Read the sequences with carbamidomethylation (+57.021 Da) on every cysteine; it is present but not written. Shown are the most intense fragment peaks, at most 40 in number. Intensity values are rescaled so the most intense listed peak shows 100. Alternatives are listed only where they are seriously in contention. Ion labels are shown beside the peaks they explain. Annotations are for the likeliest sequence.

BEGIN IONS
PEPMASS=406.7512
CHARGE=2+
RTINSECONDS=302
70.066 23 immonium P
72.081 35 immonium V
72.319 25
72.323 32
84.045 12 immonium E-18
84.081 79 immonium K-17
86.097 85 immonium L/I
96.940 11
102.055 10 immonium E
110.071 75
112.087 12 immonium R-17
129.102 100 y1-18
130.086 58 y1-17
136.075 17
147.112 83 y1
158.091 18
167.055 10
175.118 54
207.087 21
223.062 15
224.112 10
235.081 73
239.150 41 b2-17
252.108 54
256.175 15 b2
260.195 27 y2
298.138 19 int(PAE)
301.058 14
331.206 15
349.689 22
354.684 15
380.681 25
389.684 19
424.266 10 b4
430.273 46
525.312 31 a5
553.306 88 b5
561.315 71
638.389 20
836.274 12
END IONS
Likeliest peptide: VRPAELK
Probability correct: 0.95
Alternatives: none close
Mods: none | Calculated mass: 811.4916 Da | Precursor error: -4.6 ppm | Backbone bonds with an ion: 4 of 6 | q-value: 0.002 | Protein's organism: Nitrospira moscoviensis | Measured neutral mass: 811.488 Da

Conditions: Sample: Nitrospira moscoviensis. The digesting enzyme was trypsin. Run on Q Exactive.